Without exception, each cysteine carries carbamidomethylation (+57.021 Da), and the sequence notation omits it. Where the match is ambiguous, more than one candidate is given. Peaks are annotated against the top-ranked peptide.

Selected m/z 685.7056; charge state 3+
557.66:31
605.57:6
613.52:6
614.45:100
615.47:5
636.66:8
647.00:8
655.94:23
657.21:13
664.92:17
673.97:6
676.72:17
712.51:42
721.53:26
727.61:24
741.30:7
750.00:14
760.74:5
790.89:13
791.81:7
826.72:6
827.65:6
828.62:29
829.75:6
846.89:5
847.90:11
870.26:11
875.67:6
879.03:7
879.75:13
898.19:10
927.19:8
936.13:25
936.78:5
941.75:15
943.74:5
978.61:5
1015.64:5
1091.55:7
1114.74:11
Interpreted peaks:
y5: 614.45
b14-H2O²⁺: 712.51
y4 or b11²⁺: 557.66
y7: 828.62
b14²⁺: 721.53
b18²⁺: 936.13
y6: 727.61
b13²⁺: 664.92
y8: 941.75
b15²⁺: 750.00
b17²⁺: 879.75
b11: 1114.74
b18-H2O²⁺: 927.19
y7 isotope: 829.75
y5 isotope: 615.47
b10: 1015.64
Call: K[+8.0142]LASSGNYDAVITLGCVIR[+10.0083]
Conf.: near certain, 99%
Lower-ranked matches: -
Modified residues: a heavy SILAC label on K1 and a heavy SILAC label on R19 | Calculated monoisotopic mass: 2054.0949 Da | Precursor error: +0.0 ppm | Matched intensity: 65% | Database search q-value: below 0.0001 | Source protein: 6,7-dimethyl-8-ribityllumazine synthase (ribH, A6QHU9) | Protein positions: 64-82 | Organism: Staphylococcus aureus

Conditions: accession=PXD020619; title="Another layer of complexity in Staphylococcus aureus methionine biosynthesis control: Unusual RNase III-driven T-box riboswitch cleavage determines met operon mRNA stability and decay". The origin of the sample is Staphylococcus aureus subsp. aureus str. Newman. Peptides were generated by digestion with trypsin. Tandem mass spectra were obtained by CID. Fragments were measured at unit resolution, so match them within 0.5 m/z.